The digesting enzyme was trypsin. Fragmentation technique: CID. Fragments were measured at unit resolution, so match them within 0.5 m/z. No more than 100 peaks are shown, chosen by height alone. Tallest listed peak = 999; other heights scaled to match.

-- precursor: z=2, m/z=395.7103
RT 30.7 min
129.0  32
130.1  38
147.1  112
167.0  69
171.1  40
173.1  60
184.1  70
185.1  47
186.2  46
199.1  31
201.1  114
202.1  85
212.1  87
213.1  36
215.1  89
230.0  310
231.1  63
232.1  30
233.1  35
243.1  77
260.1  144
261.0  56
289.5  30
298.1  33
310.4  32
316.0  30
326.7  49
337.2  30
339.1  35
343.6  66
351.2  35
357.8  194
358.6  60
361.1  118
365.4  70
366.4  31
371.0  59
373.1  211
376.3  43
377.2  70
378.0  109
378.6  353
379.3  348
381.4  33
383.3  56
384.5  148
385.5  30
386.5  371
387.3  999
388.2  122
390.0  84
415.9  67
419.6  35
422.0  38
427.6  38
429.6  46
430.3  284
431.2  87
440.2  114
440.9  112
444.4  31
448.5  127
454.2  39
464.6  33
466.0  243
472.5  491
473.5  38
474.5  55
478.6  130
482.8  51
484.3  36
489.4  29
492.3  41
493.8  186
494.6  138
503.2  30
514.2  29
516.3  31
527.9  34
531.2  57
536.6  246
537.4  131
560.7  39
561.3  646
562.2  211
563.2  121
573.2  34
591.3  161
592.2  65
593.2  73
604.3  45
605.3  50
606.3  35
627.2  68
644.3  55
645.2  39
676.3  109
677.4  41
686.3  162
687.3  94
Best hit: NDMGILK (confidence 98%)
Modified residues: none; Molecular formula: C33H59N9O11S; Calculated monoisotopic mass: 789.4055 Da; Precursor mass error: +0.7 ppm; Share of listed intensity explained: 26%; Bonds covered: 5 of 6
Fragment assignments:
y1-H2O	129.0
y1-NH3	130.1
y1	147.1
b2-H2O	212.1
b2	230.0
y2-NH3	243.1
y2	260.1
b3	361.1
p-H2O 2+	386.5
y4	430.3
y4 M+1	431.2
b5-NH3	514.2
b5	531.2
y5	561.3
y5 M+1	562.2
b6	644.3
y6	676.3
y6 M+1	677.4